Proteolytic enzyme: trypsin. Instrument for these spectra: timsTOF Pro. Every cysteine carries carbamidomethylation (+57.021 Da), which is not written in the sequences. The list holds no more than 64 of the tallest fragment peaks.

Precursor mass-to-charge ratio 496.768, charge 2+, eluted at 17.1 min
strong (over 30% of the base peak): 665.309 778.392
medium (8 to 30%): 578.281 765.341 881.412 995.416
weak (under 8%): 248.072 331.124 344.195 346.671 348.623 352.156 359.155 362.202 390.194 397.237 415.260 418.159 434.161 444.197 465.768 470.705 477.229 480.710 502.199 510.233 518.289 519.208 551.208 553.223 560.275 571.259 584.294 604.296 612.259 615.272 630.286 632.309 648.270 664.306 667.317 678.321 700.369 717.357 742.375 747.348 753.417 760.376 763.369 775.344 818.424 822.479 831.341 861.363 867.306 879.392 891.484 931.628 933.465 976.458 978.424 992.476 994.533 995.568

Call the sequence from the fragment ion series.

The precursor's neutral mass is 991.521 Da, given m/z 496.768 and charge 2+.

y ions: C-terminus first, starting mass water plus a proton (19.018):
y? 362.202: +343.184 = a gap that this step does not resolve
y? 477.229: +115.027 = D
y? 578.281: +101.052 = T
y? 665.309: +87.028 = S
y? 778.392: +113.083 = L/I
y? 891.484: +113.092 = L/I
What remains between the final y ion and the whole peptide (MH+)? 101.04 = T

That gives TLLSTD[343.184]; these steps do not settle the rest. Any L could be I.

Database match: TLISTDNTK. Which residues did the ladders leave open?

NTK accounts for the 343.184 gap (calc. 343.186).
Peptide mass: 991.519 Da (calculated).

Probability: 99%
Fragment assignments:
362.202 → y3
477.229 → y4
578.281 → y5
665.309 → y6
778.392 → y7
891.484 → y8
415.260 → b4
344.195 → y3-H2O
560.275 → y5-H2O
760.376 → y7-H2O
397.237 → b4-H2O
331.124 → internal TDN
418.159 → internal STDN